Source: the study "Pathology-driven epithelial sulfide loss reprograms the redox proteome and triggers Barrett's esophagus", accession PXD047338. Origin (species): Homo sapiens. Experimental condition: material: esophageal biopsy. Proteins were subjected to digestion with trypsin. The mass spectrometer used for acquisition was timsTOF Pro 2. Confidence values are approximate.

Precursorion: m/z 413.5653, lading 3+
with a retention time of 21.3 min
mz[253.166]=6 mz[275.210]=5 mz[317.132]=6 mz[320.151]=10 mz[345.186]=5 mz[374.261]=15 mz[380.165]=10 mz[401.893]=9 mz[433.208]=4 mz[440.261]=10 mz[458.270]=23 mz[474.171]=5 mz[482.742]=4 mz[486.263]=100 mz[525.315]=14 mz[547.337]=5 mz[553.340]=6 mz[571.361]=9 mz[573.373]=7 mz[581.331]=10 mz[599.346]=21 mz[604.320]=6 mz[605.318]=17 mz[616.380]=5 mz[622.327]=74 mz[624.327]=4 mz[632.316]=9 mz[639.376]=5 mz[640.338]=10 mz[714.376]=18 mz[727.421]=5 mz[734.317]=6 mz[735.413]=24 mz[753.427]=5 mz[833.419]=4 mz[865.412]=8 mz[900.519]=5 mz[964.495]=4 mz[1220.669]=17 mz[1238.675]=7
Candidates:
  LFFNIDDVKK - 0.90
Molecular formula: C59H91N13O16 | Error: +2.7 ppm | Intensity explained: 6% | Bond coverage: 3 of 9 | Protein: Isoform 4 of Inorganic pyrophosphatase 2, mitochondrial (PPA2, Q9H2U2-4) | Residues: 50-59 | Organism: Homo sapiens | Precursor neutral mass: 1237.674 Da | Order taken from the database: L1-I5
Identified fragments: 275.210 y2, 604.320 y5, 865.412 b7, 964.495 b8, 1238.675 precursor